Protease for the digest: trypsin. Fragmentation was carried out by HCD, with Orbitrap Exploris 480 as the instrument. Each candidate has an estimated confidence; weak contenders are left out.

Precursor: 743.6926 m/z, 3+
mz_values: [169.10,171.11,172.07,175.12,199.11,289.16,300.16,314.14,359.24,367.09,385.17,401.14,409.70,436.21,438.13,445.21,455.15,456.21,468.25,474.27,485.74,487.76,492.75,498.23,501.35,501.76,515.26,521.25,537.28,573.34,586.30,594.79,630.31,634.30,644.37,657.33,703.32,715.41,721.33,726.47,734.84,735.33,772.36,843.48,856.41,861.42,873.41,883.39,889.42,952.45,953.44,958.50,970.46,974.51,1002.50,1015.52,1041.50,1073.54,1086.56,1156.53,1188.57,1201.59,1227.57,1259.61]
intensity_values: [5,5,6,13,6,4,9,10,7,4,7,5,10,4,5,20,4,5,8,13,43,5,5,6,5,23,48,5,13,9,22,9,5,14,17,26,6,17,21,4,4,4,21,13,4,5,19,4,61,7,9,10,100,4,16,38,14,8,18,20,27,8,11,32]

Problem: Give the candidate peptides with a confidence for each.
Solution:
1. GRFTGDSPALADAPTDAAPERN | very strong

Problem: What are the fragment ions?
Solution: internal PA 169.10, internal PT-CO 171.11, internal PT 199.11, y2 289.16, internal LAD 300.16, internal PTD 314.14, internal DAPT 385.17, b8++ 409.70, b9-H2O++ 436.21, b9++ 445.21, internal PTDAA 456.21, internal PALAD 468.25, y9++ 485.74, b10-H2O++ 492.75, y4-NH3 498.23, b10++ 501.76, y4 515.26, y10++ 521.25, b11++ 537.28, y5 586.30, b12++ 594.79, b13++ 630.31, b6 634.30, y6 657.33, b7-H2O 703.32, b7 721.33, y7 772.36, a9 861.42, y8 873.41, b9 889.42, y9-H2O 952.45, y9-NH3 953.44, y9 970.46, a10 974.51, b10 1002.50, y10 1041.50, b11 1073.54, y11 1156.53, b12 1188.57, y12 1227.57, b13 1259.61
Another precursor seems to contribute: GNNDAGDQAAVDALR/2 at m/z 743.85, with b2 172.07, y1 175.12, y3 359.24, b4 401.14, y4 474.27, y5 573.34, y6 644.37, y7 715.41, y8 843.48, y9 958.50, y10 1015.52, y11 1086.56, y12 1201.59